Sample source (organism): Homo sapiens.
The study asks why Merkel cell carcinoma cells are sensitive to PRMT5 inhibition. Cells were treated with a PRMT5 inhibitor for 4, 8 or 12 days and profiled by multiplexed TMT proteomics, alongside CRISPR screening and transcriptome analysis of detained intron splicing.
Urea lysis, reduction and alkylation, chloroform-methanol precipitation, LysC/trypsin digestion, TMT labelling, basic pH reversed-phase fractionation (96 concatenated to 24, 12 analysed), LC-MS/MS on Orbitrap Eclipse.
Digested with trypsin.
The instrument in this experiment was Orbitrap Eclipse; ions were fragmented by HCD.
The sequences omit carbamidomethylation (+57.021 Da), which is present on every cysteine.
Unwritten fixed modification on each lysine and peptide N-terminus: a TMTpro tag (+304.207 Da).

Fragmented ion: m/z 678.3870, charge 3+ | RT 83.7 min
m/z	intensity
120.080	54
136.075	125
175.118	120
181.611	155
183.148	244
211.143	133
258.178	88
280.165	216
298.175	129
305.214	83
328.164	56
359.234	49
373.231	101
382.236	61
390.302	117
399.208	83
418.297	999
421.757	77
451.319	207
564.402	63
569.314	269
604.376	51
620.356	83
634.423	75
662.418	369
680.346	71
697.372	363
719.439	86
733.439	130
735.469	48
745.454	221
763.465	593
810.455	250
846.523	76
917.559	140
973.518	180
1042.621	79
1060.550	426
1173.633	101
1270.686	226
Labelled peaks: 175.118 y1 +R | 399.208 y3 +SH | 569.314 y5 +GL | 697.372 y6 +Q | 810.455 y7 +I | 973.518 y8 +Y | 1060.550 y9 +S | 1173.633 y10 +L | 1270.686 y11 +P | 418.297 b1 +L | 662.418 b3 +PF | 763.465 b4 +T | 680.346 y6-NH3 | 745.454 b4-H2O | 1042.621 b7-H2O | 390.302 a1 | 634.423 a3 | 735.469 a4 | 183.148 PL-CO internal | 211.143 PL internal | 280.165 PLS-H2O internal | 298.175 PLS internal | 120.080 immonium F | 136.075 immonium Y | 305.214 intact tag
Best hit: LPFTPLSYIQGLSHR
Conf.: very high, 99%
Molecular formula: C89[13C]7H150N22[15N]2O24
Theoretical neutral mass: 2032.1430 Da
Precursor mass error: -1.9 ppm
Intensity explained: 80%
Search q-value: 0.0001
Protein match: Calcium load-activated calcium channel (TMCO1, Q9UM00)
Position in protein: 168-182
Organism: Homo sapiens
Precursor neutral mass: 2032.139 Da
Order taken from the database: P2-F3, G11-L12, S13-H14